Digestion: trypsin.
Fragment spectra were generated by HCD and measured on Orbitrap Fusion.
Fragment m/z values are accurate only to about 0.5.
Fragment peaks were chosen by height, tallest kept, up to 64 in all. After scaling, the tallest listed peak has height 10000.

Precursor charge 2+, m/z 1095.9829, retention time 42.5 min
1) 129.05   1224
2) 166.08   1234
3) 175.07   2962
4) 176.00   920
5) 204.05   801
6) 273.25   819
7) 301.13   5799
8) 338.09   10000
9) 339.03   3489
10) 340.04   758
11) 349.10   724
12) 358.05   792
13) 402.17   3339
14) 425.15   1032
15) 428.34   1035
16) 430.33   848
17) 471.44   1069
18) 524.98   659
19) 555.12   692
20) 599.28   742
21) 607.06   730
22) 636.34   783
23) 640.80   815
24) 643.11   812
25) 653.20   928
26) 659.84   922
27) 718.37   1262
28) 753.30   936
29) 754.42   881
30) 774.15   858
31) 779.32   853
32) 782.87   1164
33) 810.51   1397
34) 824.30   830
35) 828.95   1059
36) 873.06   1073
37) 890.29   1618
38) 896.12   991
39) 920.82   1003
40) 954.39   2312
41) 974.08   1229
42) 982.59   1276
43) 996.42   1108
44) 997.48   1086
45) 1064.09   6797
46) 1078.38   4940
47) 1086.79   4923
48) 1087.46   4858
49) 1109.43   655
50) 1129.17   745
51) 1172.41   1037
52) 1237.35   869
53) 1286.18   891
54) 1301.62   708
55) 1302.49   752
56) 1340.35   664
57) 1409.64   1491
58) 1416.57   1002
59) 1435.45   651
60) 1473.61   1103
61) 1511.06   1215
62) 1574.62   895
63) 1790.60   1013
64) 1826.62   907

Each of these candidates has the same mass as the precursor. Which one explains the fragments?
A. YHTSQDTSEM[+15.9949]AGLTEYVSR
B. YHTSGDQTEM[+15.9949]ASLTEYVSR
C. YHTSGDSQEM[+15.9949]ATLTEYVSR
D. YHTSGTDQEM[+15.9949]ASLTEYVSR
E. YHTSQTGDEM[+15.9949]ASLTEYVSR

The answer is E. Matched b and y fragment ions: 9 for A, 10 for B, 5 for C, 10 for D and 14 for E.

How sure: 99%
Explained peaks:
301.13  b(2)
1086.79  precursor-H2O(2+)
402.17  b(3)
175.07  y(1)
954.39  y(8)
890.29  b(8)
718.37  b(6)
1473.61  y(13)
1172.41  y(10)
1416.57  y(12)
653.20  y(5)
1574.62  y(14)
1237.35  b(11)
636.34  y(5)-NH3
599.28  b(5)-H2O
1301.62  y(11)